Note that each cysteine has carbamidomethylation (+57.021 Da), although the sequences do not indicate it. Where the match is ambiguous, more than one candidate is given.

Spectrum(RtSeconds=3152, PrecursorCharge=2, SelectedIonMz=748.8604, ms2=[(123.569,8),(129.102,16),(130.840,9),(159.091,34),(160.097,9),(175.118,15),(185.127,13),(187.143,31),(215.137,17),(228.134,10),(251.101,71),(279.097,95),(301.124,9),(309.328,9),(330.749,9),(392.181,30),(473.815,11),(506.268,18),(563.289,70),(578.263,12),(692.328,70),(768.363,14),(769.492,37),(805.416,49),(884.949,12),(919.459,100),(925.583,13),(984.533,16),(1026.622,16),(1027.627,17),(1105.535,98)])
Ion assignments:
175.12 → y1 +R
506.27 → y4 +PYA
563.29 → y5 +G
692.33 → y6 +E
805.42 → y7 +L
919.46 → y8 +N
1105.54 → y9 +W
279.10 → b2 +DY
392.18 → b3 +I
578.26 → b4 +W
251.10 → a2
228.13 → internal-NL
159.09 → imm W
Plausible peptides:
* DYIWNLEGPYAR, probability 99%
Molecular formula: C70H97N17O20 | Share of listed intensity explained: 72% | Bond coverage: 8 of 11 | Organism: Caenorhabditis elegans | Order not fixed by the main ion series: D1-Y2, P9-A11

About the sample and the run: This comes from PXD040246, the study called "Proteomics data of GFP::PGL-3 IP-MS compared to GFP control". The biological source of the sample is Caenorhabditis elegans. Recorded for this sample: material: embryos; treatment: heat stress (26 °C); extract: GFP-Trap immunoprecipitation. Protease used: trypsin. These are HCD spectra acquired on Orbitrap Exploris 480.